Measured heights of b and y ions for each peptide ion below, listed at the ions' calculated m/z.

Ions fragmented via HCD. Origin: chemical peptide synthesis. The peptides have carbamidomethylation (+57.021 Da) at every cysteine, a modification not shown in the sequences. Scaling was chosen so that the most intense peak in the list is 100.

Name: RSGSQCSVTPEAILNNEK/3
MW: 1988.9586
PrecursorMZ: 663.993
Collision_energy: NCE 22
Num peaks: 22
147.113 4 y1
338.645 2 b6^2+
382.161 8 b7^2+
390.198 2 y3
431.695 15 b8^2+
482.219 81 b9^2+
504.241 9 y4
514.275 100 y9^2+
516.253 3 b5
564.798 37 y10^2+
595.267 4 b11^2+
617.325 16 y5
630.786 13 b12^2+
687.328 7 b13^2+
730.409 10 y6
763.315 10 b7
800.891 4 b15^2+
801.446 11 y7
862.384 29 b8
963.431 47 b9
1027.542 61 y9
1128.589 21 y10

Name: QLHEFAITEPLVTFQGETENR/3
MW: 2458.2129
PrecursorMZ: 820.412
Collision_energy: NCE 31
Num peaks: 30
175.119 15 y1
242.150 7 b2
289.162 19 y2
379.209 9 b3
418.204 9 y3
470.748 5 b8^2+
490.725 3 y8^2+
508.251 11 b4
519.252 24 y4
535.269 8 b9^2+
583.796 16 b10^2+
640.338 4 b11^2+
648.295 7 y5
655.320 11 b5
695.852 10 y12^2+
705.316 83 y6
726.357 33 b6
740.396 3 b13^2+
833.375 63 y7
839.441 48 b7
906.470 3 b16^2+
940.489 15 b8
980.443 53 y8
1069.531 40 b9
1081.491 100 y9
1166.584 3 b10
1180.559 35 y10
1279.668 10 b11
1293.643 10 y11
1378.737 6 b12

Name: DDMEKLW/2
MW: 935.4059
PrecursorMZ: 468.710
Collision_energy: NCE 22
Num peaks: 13
205.097 44 y1
231.061 76 b2
318.181 10 y2
353.683 31 y5^2+
362.102 11 b3
411.197 7 y6^2+
446.276 26 y3
491.144 8 b4
575.319 76 y4
619.239 8 b5
706.359 100 y5
732.323 33 b6
821.386 3 y6

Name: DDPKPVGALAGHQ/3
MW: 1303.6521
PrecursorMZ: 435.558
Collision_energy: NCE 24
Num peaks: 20
147.076 22 y1
206.601 5 y4^2+
231.061 34 b2
263.143 36 y5^2+
284.135 9 y2
341.157 37 y3
376.706 4 y8^2+
390.698 9 b8^2+
412.194 100 y4
425.233 11 y9^2+
447.240 5 b9^2+
525.278 37 y5
537.806 80 y11^2+
579.799 6 b12^2+
596.315 9 y6
653.337 13 y7
709.352 24 b7
780.389 54 b8
849.458 16 y9
893.473 7 b9

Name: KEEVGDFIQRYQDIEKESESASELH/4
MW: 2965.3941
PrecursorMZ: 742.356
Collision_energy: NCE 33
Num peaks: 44
156.077 100 y1
258.145 9 b2
269.161 23 y2
387.187 6 b3
398.203 3 y3
485.235 8 y4
486.256 4 b4
543.277 1 b5
556.273 6 y5
558.762 5 y10^2+
601.812 2 b10^2+
623.283 2 y11^2+
643.305 13 y6
658.304 7 b6
660.334 1 b16^3+
679.825 2 y12^2+
683.344 2 b11^2+
703.348 3 b17^3+
732.359 2 b18^3+
737.339 1 y13^2+
747.373 3 b12^2+
770.373 3 y19^3+
772.347 4 y7
775.373 1 b19^3+
804.886 19 b13^2+
805.373 19 b7
827.722 2 y21^3+
828.063 4 b21^3+
859.379 13 y8
860.745 2 y22^3+
861.428 8 b14^2+
903.759 2 y23^3+
918.457 2 b8
925.950 12 b15^2+
946.774 2 y24^3+
988.422 6 y9
989.997 2 b16^2+
1024.980 1 y17^2+
1046.515 2 b9
1054.518 1 b17^2+
1116.517 2 y10
1241.080 2 y21^2+
1241.590 2 b21^2+
1245.559 1 y11

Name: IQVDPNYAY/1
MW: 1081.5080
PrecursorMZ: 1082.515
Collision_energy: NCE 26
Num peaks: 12
242.150 14 b2
341.218 4 b3
416.182 3 y3
456.245 14 b4
553.298 2 b5
627.277 100 y5
667.341 11 b6
742.304 17 y6
830.404 47 b7
841.373 9 y7
901.441 43 b8
969.431 2 y8

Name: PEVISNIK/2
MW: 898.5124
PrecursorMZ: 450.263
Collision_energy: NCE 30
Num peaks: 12
147.113 74 y1
227.103 88 b2
260.197 16 y2
326.171 34 b3
374.240 7 y3
439.255 8 b4
461.272 32 y4
526.287 10 b5
574.356 47 y5
640.330 11 b6
673.424 100 y6
802.467 87 y7

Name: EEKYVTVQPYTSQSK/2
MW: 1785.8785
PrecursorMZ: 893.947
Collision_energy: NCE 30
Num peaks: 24
147.113 3 y1
234.145 9 y2
259.092 3 b2
362.203 3 y3
387.187 9 b3
449.235 12 y4
550.251 37 b4
649.319 26 b5
713.346 4 y6
713.348 4 b12^2+
750.367 8 b6
764.904 29 y13^2+
777.378 1 b13^2+
810.399 100 y7
829.425 7 y14^2+
849.435 9 b7
938.458 31 y8
977.494 10 b8
1037.526 27 y9
1138.574 80 y10
1237.642 48 y11
1338.658 1 b11
1400.706 29 y12
1528.801 2 y13